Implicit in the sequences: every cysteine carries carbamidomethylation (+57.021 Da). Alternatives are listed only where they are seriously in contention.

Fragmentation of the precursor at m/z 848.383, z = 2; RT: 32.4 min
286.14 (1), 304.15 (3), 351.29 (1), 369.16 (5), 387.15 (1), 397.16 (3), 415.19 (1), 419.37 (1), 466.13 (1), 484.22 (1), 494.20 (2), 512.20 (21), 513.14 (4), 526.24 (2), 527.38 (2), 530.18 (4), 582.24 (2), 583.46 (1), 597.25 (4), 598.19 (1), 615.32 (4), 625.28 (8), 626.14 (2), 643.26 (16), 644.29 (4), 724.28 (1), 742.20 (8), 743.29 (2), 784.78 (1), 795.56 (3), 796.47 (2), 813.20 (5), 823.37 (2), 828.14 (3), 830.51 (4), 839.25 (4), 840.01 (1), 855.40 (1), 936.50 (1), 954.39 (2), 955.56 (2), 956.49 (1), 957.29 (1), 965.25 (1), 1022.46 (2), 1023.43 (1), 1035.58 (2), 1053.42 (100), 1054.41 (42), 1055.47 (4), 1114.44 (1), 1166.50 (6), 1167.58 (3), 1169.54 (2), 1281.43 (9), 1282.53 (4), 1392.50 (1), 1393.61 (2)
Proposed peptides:
#1 EN[+0.9840]GIDIPTLCYDER - 95%
Share of listed intensity explained: 77% | Backbone bonds with an ion: 6 of 13 | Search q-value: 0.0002 | Observed mass: 1694.751 Da | Residues whose order the peaks leave open: E1-I4, P7-L9, Y11-D12, E13-R14
Peak annotations: 1053.42 (y8+); 1054.41 (y8+ M+1); 512.20 (b5-H2O+); 643.26 (b6+); 1281.43 (y10+); 625.28 (b6-H2O+); 742.20 (y5+); 1166.50 (y9+); 1282.53 (y10+ M+1); 615.32 (a6+); 530.18 (b5+); 839.25 (parent-H2O++); 644.29 (b6+ M+1); 397.16 (b4-H2O+); 1167.58 (y9+ M+1); 304.15 (y2+); 954.39 (b9+); 582.24 (y4+); 743.29 (y5+ M+1); 955.56 (b9+ M+1); 1114.44 (b10+)

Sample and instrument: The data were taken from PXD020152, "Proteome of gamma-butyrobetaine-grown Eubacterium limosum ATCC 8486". Material from Eubacterium limosum was analysed. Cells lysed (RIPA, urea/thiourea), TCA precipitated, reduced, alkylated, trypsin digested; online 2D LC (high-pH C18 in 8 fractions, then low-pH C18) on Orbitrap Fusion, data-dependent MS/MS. Peptides were generated by digestion with trypsin. Data were collected on Orbitrap Fusion. Fragment tolerance: 0.5 m/z.